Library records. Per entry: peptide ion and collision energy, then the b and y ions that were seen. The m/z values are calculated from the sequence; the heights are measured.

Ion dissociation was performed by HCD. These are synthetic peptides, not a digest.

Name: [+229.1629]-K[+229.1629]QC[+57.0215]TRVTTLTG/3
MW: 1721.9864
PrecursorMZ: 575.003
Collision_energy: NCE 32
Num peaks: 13
177.087 100 y2
290.171 6 y3
294.218 24 b1(2+)
358.247 8 b2(2+)
438.262 8 b3(2+)
488.786 4 b4(2+)
616.371 6 b6(2+)
666.895 10 b7(2+)
717.419 65 b8(2+)
773.961 62 b9(2+)
824.484 4 b10(2+)
848.484 4 y8
1136.573 6 y10

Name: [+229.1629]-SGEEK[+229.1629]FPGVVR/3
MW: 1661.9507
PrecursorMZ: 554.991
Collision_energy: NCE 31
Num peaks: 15
175.119 48 y1
274.187 2 y2
495.287 19 b5(2+)
503.266 13 b3
516.332 16 y7(2+)
527.330 12 y5
568.821 53 b6(2+)
580.853 21 y8(2+)
632.309 10 b4
645.374 3 y9(2+)
645.858 49 b8(2+)
673.885 16 y10(2+)
674.398 10 y6
695.393 100 b9(2+)
744.927 82 b10(2+)

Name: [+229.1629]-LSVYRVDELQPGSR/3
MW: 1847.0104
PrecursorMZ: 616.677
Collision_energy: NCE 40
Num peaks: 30
175.119 66 y1
208.616 5 y4(2+)
262.151 5 y2
319.172 10 y3
343.254 27 b1
416.225 96 y4
424.763 29 b5(2+)
430.286 42 b2
474.297 2 b6(2+)
529.355 77 b3
531.811 100 b7(2+)
544.284 17 y5
578.807 4 y10(2+)
596.332 67 b8(2+)
652.874 32 b9(2+)
657.368 46 y6
660.339 5 y11(2+)
692.418 29 b4
709.873 4 y12(2+)
716.904 41 b10(2+)
753.389 17 y13(2+)
765.430 2 b11(2+)
786.410 71 y7
793.941 5 b12(2+)
837.457 15 b13(2+)
901.437 41 y8
1000.506 33 y9
1062.615 6 b7
1191.657 5 b8
1432.800 3 b10

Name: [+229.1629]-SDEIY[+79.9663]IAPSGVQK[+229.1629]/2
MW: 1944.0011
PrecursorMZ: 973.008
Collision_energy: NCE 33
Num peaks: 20
317.202 13 b1
376.276 57 y1
432.229 87 b2
458.277 6 y7(2+)
504.334 38 y2
561.272 51 b3
603.403 5 y3
660.424 14 y4
674.356 35 b4
747.456 5 y5
844.509 100 y6
915.546 54 y7
917.385 38 b5
1028.630 16 y8
1030.470 31 b6
1101.507 49 b7
1271.660 8 y9
1384.744 7 y10
1441.681 8 b11
1569.740 5 b12

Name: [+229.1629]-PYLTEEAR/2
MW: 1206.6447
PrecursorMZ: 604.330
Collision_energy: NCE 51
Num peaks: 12
175.119 100 y1
246.156 77 y2
327.223 4 b1
375.199 16 y3
490.286 68 b2
504.241 4 y4
603.370 29 b3
605.289 6 y5
704.418 13 b4
718.373 4 y6
833.461 6 b5
881.436 3 y7

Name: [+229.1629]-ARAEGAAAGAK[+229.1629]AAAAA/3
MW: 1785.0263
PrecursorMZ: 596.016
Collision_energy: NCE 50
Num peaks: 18
161.092 91 y2
229.158 46 b2(2+)
301.207 59 b1
329.198 70 b4(2+)
357.708 22 b5(2+)
393.227 23 b6(2+)
428.746 29 b7(2+)
457.308 23 b2
492.775 43 b9(2+)
528.346 13 b3
657.388 100 b4
665.370 16 y14(2+)
706.922 78 b11(2+)
714.410 22 b5
742.441 41 b12(2+)
785.447 26 b6
856.484 26 b7
984.542 74 b9

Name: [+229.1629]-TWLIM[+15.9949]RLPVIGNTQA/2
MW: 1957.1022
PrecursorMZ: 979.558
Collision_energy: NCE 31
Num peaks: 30
218.114 33 y2
319.161 29 y3
331.218 94 b1
433.204 5 y4
490.226 22 y5
517.297 70 b2
580.347 8 b7(2+)
603.310 42 y6
630.381 93 b3
678.407 36 b9(2+)
734.949 71 b10(2+)
743.465 62 b4
763.460 12 b11(2+)
799.431 70 y8
820.481 37 b12(2+)
871.005 49 b13(2+)
890.501 12 b5
912.515 56 y9
935.035 100 b14(2+)
1046.602 13 b6
1068.616 21 y10
1159.686 30 b7
1215.651 12 y11
1328.735 14 y12
1355.807 15 b9
1441.820 10 y13
1468.891 13 b10
1627.899 12 y14
1639.956 5 b12
1741.003 7 b13

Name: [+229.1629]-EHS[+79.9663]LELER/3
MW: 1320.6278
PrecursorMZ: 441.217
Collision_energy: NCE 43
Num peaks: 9
175.119 89 y1
248.639 33 b2(2+)
304.162 18 y2
332.139 3 b3(2+)
359.213 100 b1
417.246 40 y3
496.272 18 b2
546.288 39 y4
659.372 7 y5

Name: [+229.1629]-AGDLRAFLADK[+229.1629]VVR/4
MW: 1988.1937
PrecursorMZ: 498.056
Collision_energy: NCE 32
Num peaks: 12
175.119 3 y1
365.760 5 y4(2+)
458.793 1 y6(2+)
473.256 40 b3
506.322 100 y11(3+)
515.335 1 y7(2+)
539.656 1 b11(3+)
572.678 2 b12(3+)
588.869 1 y8(2+)
605.701 4 b13(3+)
624.387 3 y9(2+)
630.351 2 b10(2+)

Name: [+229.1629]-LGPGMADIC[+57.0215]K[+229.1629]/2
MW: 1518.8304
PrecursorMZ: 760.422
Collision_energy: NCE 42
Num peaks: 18
343.254 100 b1
376.276 75 y1
400.276 75 b2
497.328 4 b3
536.306 86 y2
554.350 34 b4
649.390 77 y3
685.390 34 b5
756.428 15 b6
764.417 28 y4
835.455 25 y5
871.455 84 b7
966.495 9 y6
984.539 6 b8
1023.516 10 y7
1120.569 17 y8
1144.569 4 b9
1177.591 27 y9